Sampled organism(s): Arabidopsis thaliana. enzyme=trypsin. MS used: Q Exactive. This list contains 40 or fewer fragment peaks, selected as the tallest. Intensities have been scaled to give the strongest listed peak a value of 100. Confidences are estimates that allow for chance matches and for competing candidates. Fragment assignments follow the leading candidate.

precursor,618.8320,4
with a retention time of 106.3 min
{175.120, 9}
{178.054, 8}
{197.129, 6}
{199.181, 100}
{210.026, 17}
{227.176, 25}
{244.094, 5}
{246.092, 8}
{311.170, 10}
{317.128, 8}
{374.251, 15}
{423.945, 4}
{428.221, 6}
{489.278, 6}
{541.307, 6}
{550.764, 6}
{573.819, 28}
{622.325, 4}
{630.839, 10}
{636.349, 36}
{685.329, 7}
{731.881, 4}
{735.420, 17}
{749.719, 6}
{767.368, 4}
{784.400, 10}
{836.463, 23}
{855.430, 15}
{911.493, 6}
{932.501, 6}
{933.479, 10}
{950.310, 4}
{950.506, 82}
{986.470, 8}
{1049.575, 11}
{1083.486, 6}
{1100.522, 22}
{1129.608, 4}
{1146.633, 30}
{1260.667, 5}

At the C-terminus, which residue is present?
That is arginine (R).

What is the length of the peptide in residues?
Its length is 23 residues.

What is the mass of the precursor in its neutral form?
Neutral mass = 4 × (m/z − 1.00728) = 2471.299 Da.

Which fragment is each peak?
mz,ion
199.181,a2
950.506,y8
636.349,y5
1146.633,y10
573.819,y10²⁺
227.176,b2
836.463,y7
735.420,y6
374.251,y3
1049.575,y9
311.170,internal NPV
630.839,y11²⁺
933.479,y8-NH3
175.120,y1
317.128,internal AMN
246.092,internal MN
197.129,internal PV
541.307,b6
932.501,y8-H2O
911.493,b9
489.278,y4
1260.667,y11
244.094,internal GDA
1129.608,y10-NH3
622.325,y11-NH3²⁺
731.881,y13²⁺

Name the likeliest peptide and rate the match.
LIGDAAKNQVAMNPVNTVFDAKR
Estimated confidence: 99%

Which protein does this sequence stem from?
Heat shock 70 kDa protein 18 (HSP70-18, Q9C7X7), residues 53 to 75; the same sequence is also encoded elsewhere (other genes: 6).

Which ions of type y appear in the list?
y1, y3, y4, y5, y6, y7, y8, y9, y10, y11 and y13.

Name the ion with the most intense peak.
Peak m/z 199.181 -> a2: the first 2 residues (LI), charge 1+, minus CO.